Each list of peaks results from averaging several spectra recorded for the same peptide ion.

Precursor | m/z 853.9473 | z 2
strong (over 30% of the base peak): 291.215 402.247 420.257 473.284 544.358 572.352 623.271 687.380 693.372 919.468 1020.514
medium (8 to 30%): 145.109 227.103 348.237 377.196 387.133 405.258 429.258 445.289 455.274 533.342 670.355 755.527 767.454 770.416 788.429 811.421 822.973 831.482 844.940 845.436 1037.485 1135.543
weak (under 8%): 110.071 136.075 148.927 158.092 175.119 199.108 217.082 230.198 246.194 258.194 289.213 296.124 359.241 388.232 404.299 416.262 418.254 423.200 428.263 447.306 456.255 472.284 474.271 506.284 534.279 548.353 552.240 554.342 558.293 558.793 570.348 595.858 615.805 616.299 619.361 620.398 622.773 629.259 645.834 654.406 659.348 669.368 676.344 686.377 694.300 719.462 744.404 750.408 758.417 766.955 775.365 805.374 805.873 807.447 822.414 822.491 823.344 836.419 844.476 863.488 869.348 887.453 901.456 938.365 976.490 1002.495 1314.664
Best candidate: [iTRAQ4plex]-LTNVDTPEC[Carbamidomethyl]IEK[iTRAQ4plex] 99%
PTMs: an iTRAQ 4-plex tag on the N-terminus, carbamidomethylation on C9 and an iTRAQ 4-plex tag on K12 | Chemical formula: C67[13C]6H123N17[15N]2O25S | Explained intensity: 63% | Order not shown by the fragments: none
Marked peaks: 687.380 -> b5; 291.215 -> y1; 919.468 -> y6; 473.284 -> b3; 572.352 -> b4; 420.257 -> y2; 693.372 -> y4; 402.247 -> y2-H2O; 544.358 -> a4; 1020.514 -> y7; 533.342 -> y3; 145.109 -> intact tag; 845.436 -> precursor-NH3++; 788.429 -> b6; 844.940 -> precursor-H2O++; 445.289 -> a3; 770.416 -> b6-H2O; 455.274 -> b3-H2O; 227.103 -> PE internal; 670.355 -> b5-NH3; 1135.543 -> y8; 387.133 -> PEC[Carbamidomethyl] internal; 669.368 -> b5-H2O; 258.194 -> b1; 230.198 -> a1; 822.414 -> y5; 629.259 -> PEC[Carbamidomethyl]IE internal; 456.255 -> b3-NH3; 554.342 -> b4-H2O; 199.108 -> TP internal; 676.344 -> y4-NH3; 359.241 -> b2; 1002.495 -> y7-H2O; 901.456 -> y6-H2O; 217.082 -> DT internal

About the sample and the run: The sample was obtained from Plasmodium falciparum. Fragmentation technique: HCD.